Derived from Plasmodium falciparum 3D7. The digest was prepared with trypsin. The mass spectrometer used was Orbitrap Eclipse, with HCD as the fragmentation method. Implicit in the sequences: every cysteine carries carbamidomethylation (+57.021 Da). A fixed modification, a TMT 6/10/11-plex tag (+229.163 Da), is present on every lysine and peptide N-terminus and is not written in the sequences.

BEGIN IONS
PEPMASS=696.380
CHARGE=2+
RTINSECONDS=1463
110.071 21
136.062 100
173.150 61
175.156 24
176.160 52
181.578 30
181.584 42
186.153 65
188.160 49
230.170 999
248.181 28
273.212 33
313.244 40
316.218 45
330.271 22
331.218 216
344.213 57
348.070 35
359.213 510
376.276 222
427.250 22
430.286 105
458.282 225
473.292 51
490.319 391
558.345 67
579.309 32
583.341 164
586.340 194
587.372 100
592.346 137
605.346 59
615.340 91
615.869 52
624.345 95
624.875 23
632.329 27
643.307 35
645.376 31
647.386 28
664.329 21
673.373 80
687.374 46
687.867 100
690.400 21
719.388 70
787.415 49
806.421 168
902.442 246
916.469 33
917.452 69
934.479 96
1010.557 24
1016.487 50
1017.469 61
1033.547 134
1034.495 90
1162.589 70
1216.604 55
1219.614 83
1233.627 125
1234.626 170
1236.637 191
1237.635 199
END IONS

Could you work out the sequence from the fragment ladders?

The precursor ion (m/z 696.380, charge 2+) has a neutral mass of 1390.745 Da.

y series, C-terminal end first, starting from the mass of water plus a proton (19.018):
y1 376.276: +357.258 = K(+229.16)
y2 490.319: +114.043 = N
y3 605.346: +115.027 = D
y4 719.388: +114.042 = N
y5 806.421: +87.033 = S
y6 934.479: +128.058 = Q
y7 1033.547: +99.068 = V
From the end of the y ladder to the whole peptide (MH+): 358.21 = E with the terminal +229.16

The b series goes from the N-terminus, and its starting value is a proton (1.007):
b1 359.213: +358.206 = E with the terminal +229.16
b2 458.282: +99.069 = V
b3 586.340: +128.058 = Q
b4 673.373: +87.033 = S
b5 787.415: +114.042 = N
b6 902.442: +115.027 = D
b7 1016.487: +114.045 = N
From the final b ion to the whole peptide (MH+ minus water): 357.26 = K(+229.16)

The matched peptide reads EVQSNDNK and has a calculated mass of 1390.746 Da.

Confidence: high, 99%
Labelled peaks: 376.276: y1, 490.319: y2, 605.346: y3, 719.388: y4, 806.421: y5, 934.479: y6, 1033.547: y7, 359.213: b1, 458.282: b2, 586.340: b3, 673.373: b4, 787.415: b5, 902.442: b6, 1016.487: b7, 473.292: y2-NH3, 916.469: y6-H2O, 917.452: y6-NH3, 331.218: a1, 430.286: a2, 558.345: a3, 645.376: a4, 687.374: parent-H2O++, 687.867: parent-NH3++, 230.170: cleaved tag